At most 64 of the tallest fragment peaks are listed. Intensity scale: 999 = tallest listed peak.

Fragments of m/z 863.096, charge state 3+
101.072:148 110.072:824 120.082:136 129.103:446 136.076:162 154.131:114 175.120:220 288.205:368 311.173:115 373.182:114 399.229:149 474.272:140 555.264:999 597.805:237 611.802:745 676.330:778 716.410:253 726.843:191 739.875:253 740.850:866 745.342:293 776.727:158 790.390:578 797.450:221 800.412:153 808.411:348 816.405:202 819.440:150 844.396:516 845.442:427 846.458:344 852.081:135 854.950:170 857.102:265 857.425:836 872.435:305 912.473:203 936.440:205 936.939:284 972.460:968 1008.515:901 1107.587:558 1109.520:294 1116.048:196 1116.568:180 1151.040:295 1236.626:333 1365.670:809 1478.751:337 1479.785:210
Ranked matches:
  RAGEMEAVQHLEEVYENKGEIR (confident)
Mods: none | Elemental formula: C109H175N33O38S | Calculated mass: 2586.2496 Da | Matched intensity: 79% | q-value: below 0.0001 | Source protein: 4-hydroxy-3-methylbut-2-enyl diphosphate reductase (ispH, A0A8S0WGN4) | Measured neutral mass: 2586.266 Da | Order taken from the database: R1-A7, N17-K18, G19-E20
Ions assigned: 101.072 is immonium Q, 110.072 is immonium H, 136.076 is immonium Y, 175.120 is y1, 288.205 is y2, 399.229 is y3-H2O, 474.272 is y4, 555.264 is b10(2+), 611.802 is b11(2+), 676.330 is b12(2+), 716.410 is y6, 739.875 is y12(2+), 740.850 is b13(2+), 745.342 is b7, 790.390 is b14(2+), 808.411 is y13(2+), 816.405 is a8, 844.396 is b8, 845.442 is y7, 857.102 is precursor-H2O(3+), 857.425 is precursor-NH3(3+), 872.435 is y14(2+), 936.440 is b16(2+), 936.939 is b16(2+) iso1, 972.460 is b9, 1008.515 is y8, 1107.587 is y9, 1109.520 is b10, 1236.626 is y10, 1365.670 is y11, 1478.751 is y12

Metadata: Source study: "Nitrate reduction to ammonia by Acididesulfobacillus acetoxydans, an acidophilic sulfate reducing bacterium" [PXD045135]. This sample is of Acididesulfobacillus acetoxydans origin. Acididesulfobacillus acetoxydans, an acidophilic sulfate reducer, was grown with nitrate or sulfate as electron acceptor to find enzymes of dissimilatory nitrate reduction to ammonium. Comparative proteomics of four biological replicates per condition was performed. Conditions of this sample: strain: DSM 29876; material: cells; medium: anoxic basal medium with glycerol and yeast extract; time: mid-exponential phase; treatment: nitrate as electron acceptor (20 mM nitrate). Protease: trypsin. Mass spectrometer Orbitrap Exploris 480, fragmentation HCD.